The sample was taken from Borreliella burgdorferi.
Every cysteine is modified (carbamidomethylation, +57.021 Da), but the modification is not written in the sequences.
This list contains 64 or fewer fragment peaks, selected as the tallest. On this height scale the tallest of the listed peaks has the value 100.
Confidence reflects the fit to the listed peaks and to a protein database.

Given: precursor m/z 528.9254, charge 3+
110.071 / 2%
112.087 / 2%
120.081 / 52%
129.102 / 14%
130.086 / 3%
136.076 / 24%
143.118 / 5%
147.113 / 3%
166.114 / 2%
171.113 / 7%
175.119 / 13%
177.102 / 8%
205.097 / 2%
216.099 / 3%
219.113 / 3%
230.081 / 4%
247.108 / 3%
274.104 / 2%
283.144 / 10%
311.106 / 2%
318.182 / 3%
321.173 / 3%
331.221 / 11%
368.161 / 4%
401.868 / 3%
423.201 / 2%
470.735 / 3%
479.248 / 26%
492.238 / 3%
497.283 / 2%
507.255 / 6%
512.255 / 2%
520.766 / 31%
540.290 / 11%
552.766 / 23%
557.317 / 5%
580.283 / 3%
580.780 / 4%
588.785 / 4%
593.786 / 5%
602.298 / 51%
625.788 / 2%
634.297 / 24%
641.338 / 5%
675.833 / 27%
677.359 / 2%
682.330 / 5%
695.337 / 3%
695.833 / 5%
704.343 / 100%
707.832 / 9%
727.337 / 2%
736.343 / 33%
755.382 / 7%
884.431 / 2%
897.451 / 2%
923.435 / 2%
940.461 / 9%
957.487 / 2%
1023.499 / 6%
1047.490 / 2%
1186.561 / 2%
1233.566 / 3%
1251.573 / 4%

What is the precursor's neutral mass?
1583.754 Da, which is the difference m/z − 1.00728 multiplied by 3.

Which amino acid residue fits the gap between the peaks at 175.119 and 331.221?
The spacing comes out at 156.102. That corresponds to arginine (R), residue mass 156.101.

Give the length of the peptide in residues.
The peptide has 13 residues.

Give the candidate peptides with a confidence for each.
LGFYM[+15.9949]GQNTPERR
P(correct): 99%

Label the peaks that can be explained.
112.087 -> imm. R-NH3 | 120.081 -> imm. F | 136.076 -> imm. Y | 143.118 -> a2 | 166.114 -> y2^2 | 171.113 -> b2 | 175.119 -> y1 | 177.102 -> internal-GF-CO | 205.097 -> internal-GF | 216.099 -> internal-NT | 311.106 -> internal-YM[+15.9949] | 318.182 -> b3 | 321.173 -> y5-NH3^2 | 331.221 -> y2 | 368.161 -> internal-GFY | 423.201 -> y10^3 | 470.735 -> y8-NH3^2 | 479.248 -> y8^2 | 520.766 -> y9-CH4SO^2 | 540.290 -> y4-NH3 | 552.766 -> y9^2 | 557.317 -> y4 | 602.298 -> y10-CH4SO^2 | 625.788 -> y10-NH3^2 | 634.297 -> y10^2 | 641.338 -> y5-NH3 | 675.833 -> y11-CH4SO^2 | 704.343 -> y12-CH4SO^2 | 707.832 -> y11^2 | 727.337 -> y12-H2O^2 | 736.343 -> y12^2 | 755.382 -> y6-NH3 | 940.461 -> y8-NH3 | 957.487 -> y8